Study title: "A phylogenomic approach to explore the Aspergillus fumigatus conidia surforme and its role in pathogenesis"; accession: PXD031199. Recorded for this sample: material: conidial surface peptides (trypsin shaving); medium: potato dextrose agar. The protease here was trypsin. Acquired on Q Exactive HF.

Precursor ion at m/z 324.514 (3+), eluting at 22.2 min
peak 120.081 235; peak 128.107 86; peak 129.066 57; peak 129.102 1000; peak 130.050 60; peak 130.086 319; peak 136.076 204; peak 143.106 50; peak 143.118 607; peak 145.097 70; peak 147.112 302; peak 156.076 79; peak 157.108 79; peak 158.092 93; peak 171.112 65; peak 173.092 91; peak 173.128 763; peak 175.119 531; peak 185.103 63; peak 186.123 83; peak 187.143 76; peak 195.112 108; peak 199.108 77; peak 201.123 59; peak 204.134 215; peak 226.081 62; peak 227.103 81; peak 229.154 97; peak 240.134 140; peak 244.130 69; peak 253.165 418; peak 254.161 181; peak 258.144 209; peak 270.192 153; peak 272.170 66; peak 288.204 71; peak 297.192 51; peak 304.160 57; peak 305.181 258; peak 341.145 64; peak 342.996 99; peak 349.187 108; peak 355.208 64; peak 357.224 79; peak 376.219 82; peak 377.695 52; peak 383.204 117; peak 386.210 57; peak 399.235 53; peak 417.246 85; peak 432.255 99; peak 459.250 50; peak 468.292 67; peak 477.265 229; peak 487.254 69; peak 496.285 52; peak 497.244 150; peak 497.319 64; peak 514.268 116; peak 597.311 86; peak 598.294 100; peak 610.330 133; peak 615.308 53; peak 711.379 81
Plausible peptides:
1) SLRPENQK: 98%
Modified residues: none; Elemental formula: C40H70N14O14; Monoisotopic mass: 970.5196 Da; Intensity explained: 39%; Cleavages seen: 5 of 7; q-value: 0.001; Neutral mass: 970.520 Da; Order not shown by the fragments: S1-L2, P4-E5
Assigned peaks: {"y1-18": 129.102, "a2": 173.128, "y1-17": 130.086, "y1": 147.112, "y2-17": 258.144, "internal RPEN": 497.244, "internal RPE": 383.204, "b6^2": 349.187, "y3^2": 195.112, "y5-17": 598.294, "y5-18": 597.311, "b3": 357.224, "internal PEN": 341.145, "b2": 201.123, "y6^2": 386.210, "y5": 615.308, "y6-17^2": 377.695, "internal LRPE": 496.285}